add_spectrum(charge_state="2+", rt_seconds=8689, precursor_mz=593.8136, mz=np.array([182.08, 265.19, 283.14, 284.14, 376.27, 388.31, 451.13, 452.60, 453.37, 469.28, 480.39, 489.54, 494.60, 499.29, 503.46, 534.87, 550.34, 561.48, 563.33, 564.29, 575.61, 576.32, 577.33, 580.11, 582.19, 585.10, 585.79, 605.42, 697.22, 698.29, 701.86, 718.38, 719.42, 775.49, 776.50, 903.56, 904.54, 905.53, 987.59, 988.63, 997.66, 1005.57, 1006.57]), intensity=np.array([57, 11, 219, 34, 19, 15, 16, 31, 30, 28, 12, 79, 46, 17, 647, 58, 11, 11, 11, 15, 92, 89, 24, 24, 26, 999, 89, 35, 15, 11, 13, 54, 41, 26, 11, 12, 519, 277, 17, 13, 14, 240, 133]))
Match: [TMT6plex]-LFDLGETY
Match confidence: 99%
Also possible: nothing close
Mods: a TMT 6/10/11-plex tag on the N-terminus
Calculated mass: 1185.6120 Da
Cleavages seen: 5 of 7
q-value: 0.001
Protein match: Sodium bicarbonate cotransporter 3 (SLC4A7, Q9Y6M7)
Order not fixed by the main ion series: L1-D3
Annotation: 182.08 (y1) | 283.14 (y2) | 469.28 (y4) | 582.19 (y5) | 605.42 (b3) | 718.38 (b4) | 775.49 (b5) | 904.54 (b6) | 1005.57 (b7) | 987.59 (b7-H2O) | 585.10 (precursor-H2O^2) | 585.79 (precursor-NH3^2) | 776.50 (b5 M+1) | 905.53 (b6 M+1) | 988.63 (b7-H2O M+1) | 1006.57 (b7 M+1)

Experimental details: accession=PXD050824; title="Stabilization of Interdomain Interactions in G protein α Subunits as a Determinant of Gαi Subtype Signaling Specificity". Sample source (organism): Homo sapiens. Proteolytic enzyme: trypsin. Data were collected with CID fragmentation on Orbitrap Fusion. Low-resolution MS/MS; allow 0.5 m/z on fragment masses.